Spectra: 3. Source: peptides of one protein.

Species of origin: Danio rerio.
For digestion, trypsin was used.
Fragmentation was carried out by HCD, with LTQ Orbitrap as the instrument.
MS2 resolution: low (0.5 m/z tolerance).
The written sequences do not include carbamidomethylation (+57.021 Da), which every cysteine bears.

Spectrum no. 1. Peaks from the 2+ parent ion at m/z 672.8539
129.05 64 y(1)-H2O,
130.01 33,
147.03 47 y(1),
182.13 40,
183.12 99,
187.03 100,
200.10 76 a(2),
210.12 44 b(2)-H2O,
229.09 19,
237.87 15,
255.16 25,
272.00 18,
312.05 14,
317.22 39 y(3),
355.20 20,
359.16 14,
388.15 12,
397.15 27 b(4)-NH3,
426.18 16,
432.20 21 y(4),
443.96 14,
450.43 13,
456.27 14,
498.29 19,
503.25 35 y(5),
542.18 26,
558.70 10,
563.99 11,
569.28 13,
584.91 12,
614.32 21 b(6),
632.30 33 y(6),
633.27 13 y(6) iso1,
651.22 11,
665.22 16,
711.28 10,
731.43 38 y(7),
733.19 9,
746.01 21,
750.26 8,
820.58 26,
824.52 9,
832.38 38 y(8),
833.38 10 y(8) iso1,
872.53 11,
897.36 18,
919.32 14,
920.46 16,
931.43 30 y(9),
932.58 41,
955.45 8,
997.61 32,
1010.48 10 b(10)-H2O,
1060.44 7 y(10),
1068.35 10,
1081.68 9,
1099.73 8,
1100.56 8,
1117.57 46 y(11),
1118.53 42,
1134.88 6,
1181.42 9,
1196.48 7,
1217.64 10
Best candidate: QVGEVTVEADGLK
Assignment confidence: very high
Also possible: -

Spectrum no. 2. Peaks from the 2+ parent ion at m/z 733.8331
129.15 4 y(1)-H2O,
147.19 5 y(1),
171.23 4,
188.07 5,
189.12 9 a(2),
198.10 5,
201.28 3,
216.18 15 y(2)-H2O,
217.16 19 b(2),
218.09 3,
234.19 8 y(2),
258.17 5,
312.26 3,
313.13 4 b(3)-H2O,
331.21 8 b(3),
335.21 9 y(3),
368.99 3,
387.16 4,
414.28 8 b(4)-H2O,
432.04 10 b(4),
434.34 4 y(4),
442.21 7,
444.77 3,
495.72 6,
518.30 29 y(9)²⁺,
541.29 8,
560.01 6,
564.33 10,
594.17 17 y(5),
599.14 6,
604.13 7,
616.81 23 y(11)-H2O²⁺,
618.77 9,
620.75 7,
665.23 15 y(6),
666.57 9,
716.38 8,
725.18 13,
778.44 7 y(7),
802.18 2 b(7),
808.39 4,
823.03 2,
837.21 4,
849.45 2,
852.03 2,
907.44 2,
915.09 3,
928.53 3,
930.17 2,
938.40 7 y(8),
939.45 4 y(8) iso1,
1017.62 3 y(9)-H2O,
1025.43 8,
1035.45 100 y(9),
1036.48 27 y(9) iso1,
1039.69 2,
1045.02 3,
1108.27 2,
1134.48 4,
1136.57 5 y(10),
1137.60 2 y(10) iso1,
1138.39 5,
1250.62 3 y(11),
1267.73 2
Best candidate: SENTPCIACVTSK
Assignment confidence: very high
Also possible: -

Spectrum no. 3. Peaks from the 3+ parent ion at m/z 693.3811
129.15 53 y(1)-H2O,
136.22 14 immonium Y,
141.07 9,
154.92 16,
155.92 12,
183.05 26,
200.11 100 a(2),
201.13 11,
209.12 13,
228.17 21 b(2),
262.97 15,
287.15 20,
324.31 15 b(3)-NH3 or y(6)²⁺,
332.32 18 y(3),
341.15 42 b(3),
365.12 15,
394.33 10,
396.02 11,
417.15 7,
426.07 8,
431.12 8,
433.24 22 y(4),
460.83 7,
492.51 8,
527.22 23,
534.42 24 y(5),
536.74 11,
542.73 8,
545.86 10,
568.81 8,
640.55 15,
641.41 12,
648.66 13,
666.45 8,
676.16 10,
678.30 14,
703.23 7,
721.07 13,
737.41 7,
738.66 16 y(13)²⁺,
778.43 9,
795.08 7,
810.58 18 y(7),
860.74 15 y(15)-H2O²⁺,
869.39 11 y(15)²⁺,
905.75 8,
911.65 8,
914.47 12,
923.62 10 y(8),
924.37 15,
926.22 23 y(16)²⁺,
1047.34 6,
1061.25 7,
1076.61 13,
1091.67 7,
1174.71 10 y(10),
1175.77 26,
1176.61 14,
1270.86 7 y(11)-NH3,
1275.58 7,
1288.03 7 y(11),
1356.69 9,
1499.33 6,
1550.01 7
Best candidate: NLLFDSTLNHLYITTGKK
Assignment confidence: very high
Also possible: -

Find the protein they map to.
Plexin-B2a isoform X1 (plxnb2a.1, A0AC58J7C8).